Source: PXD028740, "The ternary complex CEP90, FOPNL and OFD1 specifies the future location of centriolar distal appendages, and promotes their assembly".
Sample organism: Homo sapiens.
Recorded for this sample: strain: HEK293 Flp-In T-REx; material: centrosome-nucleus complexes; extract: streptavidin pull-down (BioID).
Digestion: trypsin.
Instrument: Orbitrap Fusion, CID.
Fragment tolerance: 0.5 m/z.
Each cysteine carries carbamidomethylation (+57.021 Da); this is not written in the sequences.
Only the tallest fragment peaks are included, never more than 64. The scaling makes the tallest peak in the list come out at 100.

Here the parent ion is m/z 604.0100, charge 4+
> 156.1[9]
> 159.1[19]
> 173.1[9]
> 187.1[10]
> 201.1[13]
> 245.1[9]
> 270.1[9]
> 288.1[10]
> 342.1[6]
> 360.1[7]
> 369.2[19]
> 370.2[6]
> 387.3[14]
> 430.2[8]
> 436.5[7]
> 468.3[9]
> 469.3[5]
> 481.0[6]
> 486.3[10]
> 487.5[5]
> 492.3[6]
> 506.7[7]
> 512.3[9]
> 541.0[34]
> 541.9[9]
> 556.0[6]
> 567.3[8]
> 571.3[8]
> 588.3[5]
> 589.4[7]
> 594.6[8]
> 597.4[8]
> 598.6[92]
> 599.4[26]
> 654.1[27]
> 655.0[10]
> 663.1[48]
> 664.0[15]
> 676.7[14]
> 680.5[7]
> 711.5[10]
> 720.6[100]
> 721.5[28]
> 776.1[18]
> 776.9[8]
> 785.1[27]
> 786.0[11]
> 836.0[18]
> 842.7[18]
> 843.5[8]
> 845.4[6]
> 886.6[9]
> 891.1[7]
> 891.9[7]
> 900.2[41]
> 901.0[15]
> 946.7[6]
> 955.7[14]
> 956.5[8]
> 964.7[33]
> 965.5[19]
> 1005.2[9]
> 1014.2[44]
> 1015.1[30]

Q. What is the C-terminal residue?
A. Histidine (H).

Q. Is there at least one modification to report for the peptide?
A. Nope.

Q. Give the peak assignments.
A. y1 = 156.1 | y3 = 430.2 | y4 = 567.3 | y5 = 680.5 | y8²⁺ = 512.3 | y9²⁺ = 541.0 | y10²⁺ = 598.6 | y11²⁺ = 663.1 | y12²⁺ = 720.6 | y13²⁺ = 785.1 | y14²⁺ = 842.7 | y15²⁺ = 900.2 | y16²⁺ = 964.7 | y17²⁺ = 1014.2 | y17³⁺ = 676.7 | b2 = 187.1 | b3 = 288.1 | b4 = 387.3 | b5 = 486.3 | b8 = 845.4 | y10-H2O²⁺ = 589.4 | y12-H2O²⁺ = 711.5 | y15-H2O²⁺ = 891.1 | b3-H2O = 270.1 | b4-H2O = 369.2 | b5-H2O = 468.3 | b6-H2O = 597.4 | b9-H2O = 956.5 | a2 = 159.1 | y20³⁺ or y13-H2O²⁺ = 776.1 | b4-H2O 13C = 370.2

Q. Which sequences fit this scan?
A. {"SVTVVEDDEDEDGDDLLHHHH": "confident, 99%"}

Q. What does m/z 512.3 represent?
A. m/z 512.3 is labelled y8²⁺, which refers to the last 8 residues (DDLLHHHH), charge 2+.

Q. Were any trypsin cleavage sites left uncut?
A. No missed cleavages.

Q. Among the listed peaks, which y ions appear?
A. y1, y3, y4, y5, y8, y9, y10, y11, y12, y13, y14, y15, y16 and y17.